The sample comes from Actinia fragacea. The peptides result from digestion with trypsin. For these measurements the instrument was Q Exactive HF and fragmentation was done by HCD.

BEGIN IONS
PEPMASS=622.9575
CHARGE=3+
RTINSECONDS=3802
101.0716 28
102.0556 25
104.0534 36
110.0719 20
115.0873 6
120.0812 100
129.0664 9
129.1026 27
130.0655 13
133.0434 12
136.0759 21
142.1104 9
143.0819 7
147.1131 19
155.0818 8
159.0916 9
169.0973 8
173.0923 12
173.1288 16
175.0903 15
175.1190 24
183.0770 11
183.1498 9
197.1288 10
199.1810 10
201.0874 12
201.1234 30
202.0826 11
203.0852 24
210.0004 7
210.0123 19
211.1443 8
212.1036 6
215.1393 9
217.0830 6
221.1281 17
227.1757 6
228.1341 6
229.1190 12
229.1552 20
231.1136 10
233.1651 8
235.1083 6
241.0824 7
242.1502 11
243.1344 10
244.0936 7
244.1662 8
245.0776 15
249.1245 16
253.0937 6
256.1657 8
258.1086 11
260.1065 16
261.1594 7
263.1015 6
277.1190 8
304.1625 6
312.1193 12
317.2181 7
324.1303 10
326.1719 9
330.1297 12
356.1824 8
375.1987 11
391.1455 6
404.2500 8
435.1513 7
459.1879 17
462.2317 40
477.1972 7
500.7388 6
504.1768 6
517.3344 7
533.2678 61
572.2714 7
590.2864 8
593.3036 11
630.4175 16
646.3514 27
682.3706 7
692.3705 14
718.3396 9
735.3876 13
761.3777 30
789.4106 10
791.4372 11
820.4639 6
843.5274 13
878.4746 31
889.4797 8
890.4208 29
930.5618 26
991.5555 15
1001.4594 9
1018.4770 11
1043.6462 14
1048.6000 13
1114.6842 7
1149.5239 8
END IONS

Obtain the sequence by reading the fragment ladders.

The precursor is at m/z 622.9575, its charge is 3+, and its neutral mass is 1865.851 Da.

Stepping through the y ions from the C-terminus, beginning from water plus a proton (19.018):
y1 175.1190: +156.1012 = R
y2 304.1625: +129.0435 = E
y3 375.1987: +71.0362 = A
y4 462.2317: +87.0330 = S
y5 533.2678: +71.0361 = A
y6 646.3514: +113.0836 = L/I
y7 761.3777: +115.0263 = D
y8 890.4208: +129.0431 = E
y9 1018.4770: +128.0562 = Q
y10 1149.5239: +131.0469 = M
Final y -> MH+: 717.33 = an open gap

b ions in order from the N-terminus, measured from a proton (1.007):
b2 201.0874: +200.0801 = a gap consistent with A + E
b3 330.1297: +129.0423 = E
b4 477.1972: +147.0675 = F
b5 590.2864: +113.0892 = L/I
b6 718.3396: +128.0532 = Q

The steps fix {200.0801}EFLQMQEDLASAER, where a mass stands for residues that they leave open. Leu and Ile weigh the same, so both are written L.

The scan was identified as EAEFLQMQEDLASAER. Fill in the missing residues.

The gap of 200.0801 is EA, calculated 200.080.
Peptide mass: 1865.847 Da (calculated).

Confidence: 99%
Ions assigned: 101.0716 -> immonium Q | 102.0556 -> a1 | 104.0534 -> immonium M | 120.0812 -> immonium F | 173.0923 -> a2 | 175.1190 -> y1 | 183.0770 -> b2-H2O | 201.0874 -> b2 | 304.1625 -> y2 | 312.1193 -> b3-H2O | 330.1297 -> b3 | 375.1987 -> y3 | 459.1879 -> b4-H2O | 462.2317 -> y4 | 477.1972 -> b4 | 500.7388 -> y9-H2O^2 | 504.1768 -> int(MQED) | 533.2678 -> y5 | 572.2714 -> b5-H2O | 590.2864 -> b5 | 646.3514 -> y6 | 718.3396 -> b6 | 761.3777 -> y7 | 890.4208 -> y8 | 1001.4594 -> y9-NH3 | 1018.4770 -> y9 | 1149.5239 -> y10